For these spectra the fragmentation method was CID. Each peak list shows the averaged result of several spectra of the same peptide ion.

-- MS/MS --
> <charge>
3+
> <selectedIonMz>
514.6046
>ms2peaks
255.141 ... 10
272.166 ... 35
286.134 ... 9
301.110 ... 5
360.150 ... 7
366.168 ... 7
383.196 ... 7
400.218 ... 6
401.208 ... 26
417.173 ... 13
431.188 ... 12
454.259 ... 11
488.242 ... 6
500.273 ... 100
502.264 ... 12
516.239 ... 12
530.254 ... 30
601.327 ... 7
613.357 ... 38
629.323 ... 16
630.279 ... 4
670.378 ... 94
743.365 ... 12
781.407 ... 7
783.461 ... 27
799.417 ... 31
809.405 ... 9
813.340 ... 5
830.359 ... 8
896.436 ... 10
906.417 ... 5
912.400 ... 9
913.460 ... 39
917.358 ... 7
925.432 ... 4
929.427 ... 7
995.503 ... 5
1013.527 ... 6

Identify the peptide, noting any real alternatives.
1) IAVDMVNEGLVEPR 99%

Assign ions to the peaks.
272.17 (y2), 401.21 (y3), 500.27 (y4), 613.36 (y5), 670.38 (y6), 799.42 (y7), 400.22 (y7^2), 913.46 (y8), 530.25 (b5), 629.32 (b6), 743.37 (b7), 929.43 (b9), 255.14 (y2-NH3), 383.20 (y3-H2O), 781.41 (y7-H2O), 896.44 (y8-NH3), 995.50 (y9-NH3), 912.40 (b9-NH3), 502.26 (a5), 601.33 (a6), 286.13 (AVD internal), 301.11 (NEG internal), 417.17 (AVDM internal)